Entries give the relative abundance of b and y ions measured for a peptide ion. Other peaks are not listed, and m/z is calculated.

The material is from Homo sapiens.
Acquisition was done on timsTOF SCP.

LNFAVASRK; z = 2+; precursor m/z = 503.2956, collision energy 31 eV
228.134:281 [b(2)+]
303.214:195 [y(2)+]
375.203:253 [b(3)+]
390.246:197 [y(3)+]
446.240:142 [b(4)+]
461.283:610 [y(4)+]
545.308:23 [b(5)+]
560.352:1000 [y(5)+]
631.389:678 [y(6)+]
778.457:413 [y(7)+]
892.500:437 [y(8)+]

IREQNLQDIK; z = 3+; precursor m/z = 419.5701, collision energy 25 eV
260.197:253 [y(2)+]
270.192:164 [b(2)+]
375.224:373 [y(3)+]
377.714:560 [b(6)++]
399.235:351 [b(3)+]
499.257:600 [b(8)++]
503.282:613 [y(4)+]
527.294:391 [b(4)+]
555.799:498 [b(9)++]
572.309:436 [y(9)++]
616.366:271 [y(5)+]
641.337:1000 [b(5)+]
730.409:142 [y(6)+]
754.421:218 [b(6)+]
997.506:289 [b(8)+]

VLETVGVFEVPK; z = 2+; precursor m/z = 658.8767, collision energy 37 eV
342.202:409 [b(3)+]
343.234:517 [y(3)+]
443.250:591 [b(4)+]
472.277:866 [y(4)+]
599.340:450 [b(6)+]
619.345:329 [y(5)+]
698.408:450 [b(7)+]
718.413:510 [y(6)+]
775.435:450 [y(7)+]
845.477:1000 [b(8)+]
874.503:349 [y(8)+]
974.519:416 [b(9)+]
975.551:658 [y(9)+]
1104.594:356 [y(10)+]

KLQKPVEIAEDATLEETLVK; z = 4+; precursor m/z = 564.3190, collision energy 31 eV
359.265:592 [y(3)+]
359.703:751 [y(6)++]
370.245:644 [b(3)+]
412.255:248 [b(7)++]
460.313:592 [y(4)+]
468.797:1000 [b(8)++]
498.340:675 [b(4)+]
504.316:535 [b(9)++]
568.837:834 [b(10)++]
589.356:624 [y(5)+]
626.351:841 [b(11)++]
661.869:522 [b(12)++]
694.461:592 [b(6)+]
712.393:669 [b(13)++]
718.398:930 [y(6)+]
823.504:382 [b(7)+]
831.482:478 [y(7)+]
932.530:465 [y(8)+]
936.588:401 [b(8)+]
1003.567:567 [y(9)+]
1063.583:331 [y(19)++]
1136.667:299 [b(10)+]
1251.694:236 [b(11)+]